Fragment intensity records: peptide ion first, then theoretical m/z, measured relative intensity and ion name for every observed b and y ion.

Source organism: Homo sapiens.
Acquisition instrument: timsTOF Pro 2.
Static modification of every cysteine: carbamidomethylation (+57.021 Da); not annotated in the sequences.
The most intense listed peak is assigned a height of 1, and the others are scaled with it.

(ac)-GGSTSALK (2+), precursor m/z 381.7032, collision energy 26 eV
<pre>
• 260.197, 0.47 [y2]
• 331.234, 1.00 [y3]
• 432.173, 0.85 [b5]
• 503.210, 0.48 [b6]
• 616.294, 0.06 [b7]
• 663.367, 0.25 [y7]
</pre>

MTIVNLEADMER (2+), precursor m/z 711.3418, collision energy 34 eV
<pre>
• 233.095, 0.40 [b2]
• 346.180, 0.23 [b3]
• 435.202, 0.48 [y3]
• 445.248, 0.18 [b4]
• 550.229, 0.17 [y4]
• 559.291, 0.31 [b5]
• 621.266, 0.99 [y5]
• 672.375, 0.42 [b6]
• 750.309, 1.00 [y6]
• 801.417, 0.38 [b7]
• 863.393, 0.23 [y7]
• 977.436, 0.82 [y8]
• 1076.504, 0.50 [y9]
• 1118.522, 0.29 [b10]
• 1189.588, 0.46 [y10]
• 1247.565, 0.58 [b11]
• 1290.636, 0.32 [y11]
</pre>

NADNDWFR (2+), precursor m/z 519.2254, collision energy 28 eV
<pre>
• 322.187, 0.23 [y2]
• 508.267, 0.44 [y3]
• 530.184, 0.08 [b5]
• 623.294, 0.22 [y4]
• 737.337, 0.81 [y5]
• 852.363, 1.00 [y6]
• 863.332, 0.09 [b7]
• 923.401, 0.15 [y7]
</pre>

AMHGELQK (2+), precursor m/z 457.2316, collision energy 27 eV
<pre>
• 275.171, 0.33 [y2]
• 340.144, 0.34 [b3]
• 388.255, 0.43 [y3]
• 397.165, 0.37 [b4]
• 517.298, 0.24 [y4]
• 526.208, 0.77 [b5]
• 574.320, 1.00 [y5]
• 639.292, 0.80 [b6]
• 711.378, 0.88 [y6]
• 767.350, 0.49 [b7]
• 842.419, 0.31 [y7]
</pre>

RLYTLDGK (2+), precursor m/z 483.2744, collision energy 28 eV
<pre>
• 204.134, 0.09 [y2]
• 270.192, 0.07 [b2]
• 319.161, 0.05 [y3]
• 432.245, 0.04 [y4]
• 433.256, 0.16 [b3]
• 533.293, 0.06 [y5]
• 534.303, 0.13 [b4]
• 647.388, 0.49 [b5]
• 696.356, 0.03 [y6]
• 762.414, 1.00 [b6]
• 809.440, 0.03 [y7]
• 819.436, 0.23 [b7]
</pre>